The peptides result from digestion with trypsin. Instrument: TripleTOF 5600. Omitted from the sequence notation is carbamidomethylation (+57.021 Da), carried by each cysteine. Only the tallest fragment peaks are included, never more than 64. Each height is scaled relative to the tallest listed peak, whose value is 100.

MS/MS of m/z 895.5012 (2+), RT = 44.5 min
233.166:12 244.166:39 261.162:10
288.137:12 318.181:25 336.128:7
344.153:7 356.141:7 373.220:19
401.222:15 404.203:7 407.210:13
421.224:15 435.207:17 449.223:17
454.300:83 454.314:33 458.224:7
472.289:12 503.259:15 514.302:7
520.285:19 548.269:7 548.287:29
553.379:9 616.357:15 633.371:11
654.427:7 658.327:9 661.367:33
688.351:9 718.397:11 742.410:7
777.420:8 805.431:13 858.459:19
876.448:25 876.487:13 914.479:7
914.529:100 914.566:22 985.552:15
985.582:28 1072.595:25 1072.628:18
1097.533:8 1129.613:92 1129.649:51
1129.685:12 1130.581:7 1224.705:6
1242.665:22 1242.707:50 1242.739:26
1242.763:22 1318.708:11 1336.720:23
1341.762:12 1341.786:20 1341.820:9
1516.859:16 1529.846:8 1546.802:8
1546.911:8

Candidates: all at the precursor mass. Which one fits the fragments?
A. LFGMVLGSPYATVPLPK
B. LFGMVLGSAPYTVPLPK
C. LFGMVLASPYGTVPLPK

B, sequence LFGMVLGSAPYTVPLPK. In terms of matched b and y ions, the counts are 18 for A, 20 for B and 14 for C.

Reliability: 99%
Ions assigned: 233.166 [a2+]; 244.166 [y2+]; 261.162 [b2+]; 288.137 [internal GMV]; 318.181 [b3+]; 401.222 [internal GMVL]; 421.224 [a4+]; 435.207 [internal FGMV]; 449.223 [b4+]; 454.300 [y4+]; 548.287 [b5+]; 553.379 [y5+]; 654.427 [y6+]; 661.367 [b6+]; 718.397 [b7+]; 805.431 [b8+]; 858.459 [b9-H2O+]; 876.448 [b9+]; 914.529 [y8+]; 985.582 [y9+]; 1072.595 [y10+]; 1129.613 [y11+]; 1224.705 [y12-H2O+]; 1242.707 [y12+]; 1318.708 [b13-H2O+]; 1336.720 [b13+]; 1341.786 [y13+]; 1529.846 [y15+]